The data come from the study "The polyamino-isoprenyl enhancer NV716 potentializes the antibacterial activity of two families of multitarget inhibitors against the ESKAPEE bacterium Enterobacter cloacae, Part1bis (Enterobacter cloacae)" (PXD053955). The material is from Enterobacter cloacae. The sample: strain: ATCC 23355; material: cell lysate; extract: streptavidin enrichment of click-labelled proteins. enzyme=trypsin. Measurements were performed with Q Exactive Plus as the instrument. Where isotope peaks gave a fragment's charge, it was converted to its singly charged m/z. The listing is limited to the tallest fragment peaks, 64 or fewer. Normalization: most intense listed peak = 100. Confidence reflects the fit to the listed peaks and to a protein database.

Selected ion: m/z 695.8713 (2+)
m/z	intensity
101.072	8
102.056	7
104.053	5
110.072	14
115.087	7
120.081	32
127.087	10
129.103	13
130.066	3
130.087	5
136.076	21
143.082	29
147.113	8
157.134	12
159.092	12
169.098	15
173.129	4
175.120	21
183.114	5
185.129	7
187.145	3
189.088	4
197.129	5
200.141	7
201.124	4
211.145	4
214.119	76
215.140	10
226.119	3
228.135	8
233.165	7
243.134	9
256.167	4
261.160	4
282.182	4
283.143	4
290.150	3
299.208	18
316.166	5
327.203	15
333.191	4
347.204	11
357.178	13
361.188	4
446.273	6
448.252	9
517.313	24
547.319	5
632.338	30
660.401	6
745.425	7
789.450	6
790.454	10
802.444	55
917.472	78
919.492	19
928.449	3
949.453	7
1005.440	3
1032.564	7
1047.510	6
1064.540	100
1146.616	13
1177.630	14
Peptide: AAALFDGIDAVTAR, probability 99%
PTMs: none | Mass error: +2.0 ppm | Explained intensity: 67% | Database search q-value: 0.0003 | Protein match: Alpha-ketoglutarate-dependent dioxygenase AlkB (alkB, A0A7H8UEN3) | Taxon: Enterobacter cloacae | Measured neutral mass: 1389.728 Da
Explained peaks: a_2 115.09; F immonium 120.08; b_2 143.08; AL-CO internal 157.13; VT-CO internal 173.13; y_1 175.12; VT-H2O internal 183.11; AL internal 185.13; VT internal 201.12; b_3 214.12; LF-CO internal 233.17; AAL internal 256.17; LF internal 261.16; a_4 299.21; b_4 327.20; y_3 347.20; GIDA internal 357.18; y_4 446.27; y_5 517.31; y_6 632.34; y_7 745.43; y_8 802.44; y_9 917.47; y_10-NH3 1047.51; y_10 1064.54; y_11 1177.63